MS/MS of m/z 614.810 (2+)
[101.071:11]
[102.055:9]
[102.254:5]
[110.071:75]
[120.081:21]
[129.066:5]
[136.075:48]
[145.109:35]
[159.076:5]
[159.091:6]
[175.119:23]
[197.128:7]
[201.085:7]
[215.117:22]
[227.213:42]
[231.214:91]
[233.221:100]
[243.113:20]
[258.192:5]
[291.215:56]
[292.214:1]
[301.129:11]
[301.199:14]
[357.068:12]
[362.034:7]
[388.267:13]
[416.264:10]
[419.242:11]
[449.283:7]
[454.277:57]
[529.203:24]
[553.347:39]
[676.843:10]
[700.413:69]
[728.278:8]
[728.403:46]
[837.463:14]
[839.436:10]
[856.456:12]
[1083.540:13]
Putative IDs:
- (ac)-ADYHFVYK(itraq4) (0.99)
Backbone bonds with an ion: 5 of 7
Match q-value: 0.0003
Annotated peaks: y1 = 291.215, y2 = 454.277, y3 = 553.347, y4 = 700.413, y5 = 837.463, y5^2 = 419.242, b4 = 529.203, a2 = 201.085, int YH = 301.129, immonium H = 110.071, immonium F = 120.081, immonium Y = 136.075, intact tag = 145.109

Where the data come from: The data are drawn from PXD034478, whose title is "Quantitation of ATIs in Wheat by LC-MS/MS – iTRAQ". The study covers Triticum aestivum and Triticum turgidum subsp. durum. Sample conditions: material: wholemeal flour (grain); extract: total extractable protein (50% 1-propanol, Tris-HCl, DTT), tryptic peptides; itraq mix: control cultivar (114, 116) and ATI-silenced line (115, 117). The sample was digested using trypsin. Measured on Q Exactive HF.